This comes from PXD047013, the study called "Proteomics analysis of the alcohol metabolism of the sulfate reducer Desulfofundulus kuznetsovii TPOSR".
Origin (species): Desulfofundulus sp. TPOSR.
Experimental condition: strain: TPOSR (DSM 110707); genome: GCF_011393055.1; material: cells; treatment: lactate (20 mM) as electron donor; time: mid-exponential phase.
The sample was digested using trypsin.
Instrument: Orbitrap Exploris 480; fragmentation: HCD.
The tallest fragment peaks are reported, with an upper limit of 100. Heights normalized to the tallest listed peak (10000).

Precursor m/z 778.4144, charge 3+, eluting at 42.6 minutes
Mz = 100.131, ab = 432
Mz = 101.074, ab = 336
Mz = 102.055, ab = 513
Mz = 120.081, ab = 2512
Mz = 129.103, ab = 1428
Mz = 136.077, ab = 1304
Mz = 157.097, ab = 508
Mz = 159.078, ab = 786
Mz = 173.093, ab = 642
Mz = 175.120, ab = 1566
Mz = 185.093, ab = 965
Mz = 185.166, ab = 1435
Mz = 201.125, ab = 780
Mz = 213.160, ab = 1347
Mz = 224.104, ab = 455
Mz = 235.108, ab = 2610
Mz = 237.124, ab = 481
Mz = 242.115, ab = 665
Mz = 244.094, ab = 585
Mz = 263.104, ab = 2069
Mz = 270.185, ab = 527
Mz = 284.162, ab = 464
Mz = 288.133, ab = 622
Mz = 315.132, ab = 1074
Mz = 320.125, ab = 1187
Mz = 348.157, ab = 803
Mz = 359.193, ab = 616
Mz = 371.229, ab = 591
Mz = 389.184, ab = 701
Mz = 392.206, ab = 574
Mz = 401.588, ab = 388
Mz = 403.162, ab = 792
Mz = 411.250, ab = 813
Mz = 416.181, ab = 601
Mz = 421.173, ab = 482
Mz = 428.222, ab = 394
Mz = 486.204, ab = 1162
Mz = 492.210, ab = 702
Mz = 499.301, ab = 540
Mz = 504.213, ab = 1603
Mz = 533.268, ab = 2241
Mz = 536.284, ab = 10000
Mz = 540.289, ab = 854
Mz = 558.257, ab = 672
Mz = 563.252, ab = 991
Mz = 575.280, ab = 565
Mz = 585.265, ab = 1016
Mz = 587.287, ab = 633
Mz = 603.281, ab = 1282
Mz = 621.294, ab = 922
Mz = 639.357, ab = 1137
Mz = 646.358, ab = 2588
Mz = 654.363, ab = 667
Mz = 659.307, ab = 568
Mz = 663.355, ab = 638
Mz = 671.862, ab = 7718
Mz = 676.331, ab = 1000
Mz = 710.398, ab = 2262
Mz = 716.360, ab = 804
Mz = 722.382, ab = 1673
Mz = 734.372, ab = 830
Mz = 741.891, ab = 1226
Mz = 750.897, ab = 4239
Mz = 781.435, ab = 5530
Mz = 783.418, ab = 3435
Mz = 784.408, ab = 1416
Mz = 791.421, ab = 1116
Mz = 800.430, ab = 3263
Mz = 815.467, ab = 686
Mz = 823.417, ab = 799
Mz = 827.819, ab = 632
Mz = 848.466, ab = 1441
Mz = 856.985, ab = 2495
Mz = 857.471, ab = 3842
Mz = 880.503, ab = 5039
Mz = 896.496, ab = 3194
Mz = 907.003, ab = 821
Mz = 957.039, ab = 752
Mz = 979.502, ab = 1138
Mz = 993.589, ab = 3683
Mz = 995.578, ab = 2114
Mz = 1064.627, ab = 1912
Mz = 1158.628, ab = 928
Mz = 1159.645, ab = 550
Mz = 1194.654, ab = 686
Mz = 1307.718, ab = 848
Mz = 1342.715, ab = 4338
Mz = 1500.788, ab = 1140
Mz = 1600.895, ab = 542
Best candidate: DFGTTVLVGTPSYVLHLGETAR - almost certain, 99%
Molecular formula: C105H165N27O33
Calculated mass: 2332.2063 Da
Bond coverage: 15 of 21
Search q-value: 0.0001
Measured neutral mass: 2332.221 Da
Fragment assignments: y12++ 671.862 | y12+ 1342.715 | y14++ 750.897 | y7+ 783.418 | y15++ 800.430 | y8+ 896.496 | a2+ 235.108 | y6+ 646.358 | Imm-F 120.081 | y16++ 856.985 | y5+ 533.268 | y9+ 995.578 | b2+ 263.104 | y13++ 722.382 | b5-H2O+ 504.213 | y1+ 175.120 | y16-NH3++ 848.466 | VL-CO internal 185.166 | VG-CO internal 129.103 | VL internal 213.160 | Imm-Y 136.077 | b6-H2O+ 603.281 | y14-H2O++ 741.891 | b3+ 320.125 | y14+ 1500.788 | y15-H2O++ 791.421 | PS internal 185.093 | y10+ 1158.628 | b6+ 621.294 | b7+ 734.372 | b7-H2O+ 716.360 | PSY internal 348.157 | b4-H2O+ 403.162 | GT internal 159.078 | TV internal 201.125 | y18++ 957.039 | TA internal 173.093 | y12-NH3++ 663.355 | GTTV internal 359.193 | LVGT internal 371.229 | y7++ 392.206 | Imm-E 102.055 | VG internal 157.097 | b4+ 421.173